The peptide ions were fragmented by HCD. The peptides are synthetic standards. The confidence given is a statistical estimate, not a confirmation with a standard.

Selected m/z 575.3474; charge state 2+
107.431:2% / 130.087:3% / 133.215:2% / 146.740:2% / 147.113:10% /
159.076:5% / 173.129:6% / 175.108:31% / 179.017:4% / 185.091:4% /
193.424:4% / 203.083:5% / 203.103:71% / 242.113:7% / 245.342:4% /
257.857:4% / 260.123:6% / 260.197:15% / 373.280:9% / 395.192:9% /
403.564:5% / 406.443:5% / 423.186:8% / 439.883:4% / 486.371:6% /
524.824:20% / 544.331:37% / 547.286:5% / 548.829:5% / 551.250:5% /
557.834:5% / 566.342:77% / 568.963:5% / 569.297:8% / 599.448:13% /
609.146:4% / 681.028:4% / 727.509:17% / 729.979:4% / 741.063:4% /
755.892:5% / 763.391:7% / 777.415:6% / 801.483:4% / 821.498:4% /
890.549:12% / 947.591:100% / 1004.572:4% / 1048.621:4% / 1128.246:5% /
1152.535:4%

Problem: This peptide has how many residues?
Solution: Length: 10 residues.

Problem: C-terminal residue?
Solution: Lysine, written K.

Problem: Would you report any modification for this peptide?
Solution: No, none.

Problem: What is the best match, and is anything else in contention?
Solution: {"TTGYQILILK": 0.99}

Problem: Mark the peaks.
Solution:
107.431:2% ? / 130.087:3% y1-NH3 / 133.215:2% ? / 146.740:2% ? / 147.113:10% y1 /
159.076:5% int. TG / 173.129:6% ? / 175.108:31% a2 / 179.017:4% ? / 185.091:4% b2-H2O /
193.424:4% ? / 203.083:5% ? / 203.103:71% b2 / 242.113:7% b3-H2O / 245.342:4% ? /
257.857:4% ? / 260.123:6% b3 / 260.197:15% y2 / 373.280:9% y3 / 395.192:9% a4 /
403.564:5% ? / 406.443:5% ? / 423.186:8% b4 / 439.883:4% ? / 486.371:6% ? /
524.824:20% y9++ / 544.331:37% ? / 547.286:5% ? / 548.829:5% ? / 551.250:5% b5 /
557.834:5% ? / 566.342:77% prec-H2O++ / 568.963:5% ? / 569.297:8% ? / 599.448:13% y5 /
609.146:4% ? / 681.028:4% ? / 727.509:17% y6 / 729.979:4% ? / 741.063:4% ? /
755.892:5% ? / 763.391:7% ? / 777.415:6% b7 / 801.483:4% ? / 821.498:4% ? /
890.549:12% ? / 947.591:100% y8 / 1004.572:4% ? / 1048.621:4% ? / 1128.246:5% ? /
1152.535:4% ?

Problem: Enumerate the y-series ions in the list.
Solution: y1, y2, y3, y5, y6, y8 and y9.